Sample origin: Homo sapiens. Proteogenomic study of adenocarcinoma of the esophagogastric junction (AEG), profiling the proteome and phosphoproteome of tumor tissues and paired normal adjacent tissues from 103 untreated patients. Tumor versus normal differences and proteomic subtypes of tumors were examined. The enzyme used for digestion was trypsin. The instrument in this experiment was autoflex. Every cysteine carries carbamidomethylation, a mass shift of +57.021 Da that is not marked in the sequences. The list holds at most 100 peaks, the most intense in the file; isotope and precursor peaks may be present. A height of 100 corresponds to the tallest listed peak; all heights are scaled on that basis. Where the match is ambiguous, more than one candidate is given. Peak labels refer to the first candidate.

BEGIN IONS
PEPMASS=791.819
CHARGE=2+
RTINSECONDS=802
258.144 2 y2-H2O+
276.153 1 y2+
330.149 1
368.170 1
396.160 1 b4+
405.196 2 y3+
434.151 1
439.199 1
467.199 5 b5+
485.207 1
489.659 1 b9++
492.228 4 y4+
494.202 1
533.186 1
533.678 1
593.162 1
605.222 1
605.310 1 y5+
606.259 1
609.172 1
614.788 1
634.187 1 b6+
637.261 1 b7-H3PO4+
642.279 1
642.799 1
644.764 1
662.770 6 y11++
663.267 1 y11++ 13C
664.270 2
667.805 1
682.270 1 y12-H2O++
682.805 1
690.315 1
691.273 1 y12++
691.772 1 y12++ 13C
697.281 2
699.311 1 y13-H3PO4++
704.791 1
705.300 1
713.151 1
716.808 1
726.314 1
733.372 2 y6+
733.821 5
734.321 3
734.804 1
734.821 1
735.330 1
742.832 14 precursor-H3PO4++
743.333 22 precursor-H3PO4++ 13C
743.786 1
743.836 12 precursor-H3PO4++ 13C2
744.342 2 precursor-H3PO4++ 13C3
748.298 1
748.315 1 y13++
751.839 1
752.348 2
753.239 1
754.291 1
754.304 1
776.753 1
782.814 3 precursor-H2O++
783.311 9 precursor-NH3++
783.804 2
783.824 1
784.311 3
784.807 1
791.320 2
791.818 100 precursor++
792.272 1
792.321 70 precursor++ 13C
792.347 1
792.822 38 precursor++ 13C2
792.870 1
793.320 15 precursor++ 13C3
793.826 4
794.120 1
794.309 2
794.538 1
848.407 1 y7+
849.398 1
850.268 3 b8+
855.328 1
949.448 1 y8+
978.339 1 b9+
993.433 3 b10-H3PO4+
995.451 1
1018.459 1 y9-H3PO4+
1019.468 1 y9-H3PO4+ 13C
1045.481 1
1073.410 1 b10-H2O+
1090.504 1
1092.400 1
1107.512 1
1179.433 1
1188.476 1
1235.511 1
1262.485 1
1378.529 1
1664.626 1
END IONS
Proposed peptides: {"SNGHAS(+79.97)TDQLSEEK": "99%"}
Mods: phosphorylation on S6; Elemental formula: C59H96N19O30P; Intensity explained: 81%; Backbone bonds with an ion: 12 of 13; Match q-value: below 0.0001; Protein: Ras-related protein Rab-27A (RAB27A, P51159); Taxon: Homo sapiens; Stretches of unproven order: E13-K14